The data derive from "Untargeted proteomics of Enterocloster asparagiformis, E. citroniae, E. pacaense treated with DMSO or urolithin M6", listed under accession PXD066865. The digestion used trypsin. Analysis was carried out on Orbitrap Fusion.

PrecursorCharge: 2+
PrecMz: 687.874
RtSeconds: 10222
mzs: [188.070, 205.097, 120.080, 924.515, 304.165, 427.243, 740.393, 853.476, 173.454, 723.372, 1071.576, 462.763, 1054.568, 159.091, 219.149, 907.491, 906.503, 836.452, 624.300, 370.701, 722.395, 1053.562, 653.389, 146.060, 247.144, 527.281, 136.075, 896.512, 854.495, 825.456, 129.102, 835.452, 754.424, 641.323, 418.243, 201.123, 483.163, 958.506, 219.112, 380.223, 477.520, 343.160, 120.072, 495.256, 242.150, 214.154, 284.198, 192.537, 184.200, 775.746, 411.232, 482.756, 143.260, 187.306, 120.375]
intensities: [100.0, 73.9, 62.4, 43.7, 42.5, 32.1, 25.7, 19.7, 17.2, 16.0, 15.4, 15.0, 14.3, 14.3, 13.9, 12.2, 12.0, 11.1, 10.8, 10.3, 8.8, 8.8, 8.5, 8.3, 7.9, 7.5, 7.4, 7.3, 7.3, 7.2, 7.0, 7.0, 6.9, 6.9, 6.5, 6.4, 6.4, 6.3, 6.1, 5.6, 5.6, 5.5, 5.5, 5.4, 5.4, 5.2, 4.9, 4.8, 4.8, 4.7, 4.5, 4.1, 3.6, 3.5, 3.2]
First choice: QLGVGGEVLAFVW (very high)
Mods: none; Chemical formula: C66H99N15O17; Matched intensity: 56%; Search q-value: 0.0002
Interpreted peaks:
205.10  y1
120.08  Imm-F
924.52  b10
304.17  y2
740.39  b8
853.48  b9
723.37  b8-NH3
1071.58  b11
159.09  Imm-W
219.15  int FV-CO
907.49  b10-NH3
906.50  b10-H2O
836.45  b9-NH3
624.30  b7-NH3
1053.56  b11-H2O
247.14  int FV
896.51  a10
641.32  b7
219.11  int AF
343.16  int VGGE
495.26  b6-NH3
242.15  b2
214.15  a2
284.20  int VLA